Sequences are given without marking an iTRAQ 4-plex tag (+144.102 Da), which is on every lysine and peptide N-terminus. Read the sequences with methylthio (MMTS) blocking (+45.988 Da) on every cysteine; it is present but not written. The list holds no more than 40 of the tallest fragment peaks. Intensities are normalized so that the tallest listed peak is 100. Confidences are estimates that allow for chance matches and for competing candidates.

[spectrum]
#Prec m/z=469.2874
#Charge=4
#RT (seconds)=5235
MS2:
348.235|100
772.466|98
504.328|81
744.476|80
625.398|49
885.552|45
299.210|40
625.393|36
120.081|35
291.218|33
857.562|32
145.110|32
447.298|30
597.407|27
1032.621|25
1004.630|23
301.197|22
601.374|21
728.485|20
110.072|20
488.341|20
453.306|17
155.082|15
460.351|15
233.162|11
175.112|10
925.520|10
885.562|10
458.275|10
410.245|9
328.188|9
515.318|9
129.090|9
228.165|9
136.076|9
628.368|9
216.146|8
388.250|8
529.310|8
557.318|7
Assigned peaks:
291.22: y1
348.24: y2
447.30: y3
504.33: y4
601.37: y5
301.20: y5(2+)
216.15: b1
488.34: b2
625.40: b3
772.47: b4
885.55: b5
1032.62: b6
460.35: a2
597.41: a3
744.48: a4
857.56: a5
1004.63: a6
155.08: internal-PG
110.07: imm(H)
120.08: imm(F)
145.11: whole tag
Assignment: AKHFIFLGAPGVGK
Assignment confidence: 99%
Modifications: only the fixed ones
Matched intensity: 77%
Bonds covered: 11 of 13
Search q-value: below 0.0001
Protein's organism: Acidithiobacillus ferrooxidans
Observed mass: 1873.120 Da

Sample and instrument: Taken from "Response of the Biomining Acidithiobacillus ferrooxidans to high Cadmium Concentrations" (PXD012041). The sample was taken from Acidithiobacillus ferrooxidans ATCC 53993. Conditions of this sample: strain: ATCC 53993; material: cells; itraq mix: control (114), adapted to 100 mM CdSO4 (115), 60 min shock in 75 mM CdSO4 (116). Protein digestion was performed with trypsin. MS instrument: TripleTOF 5600.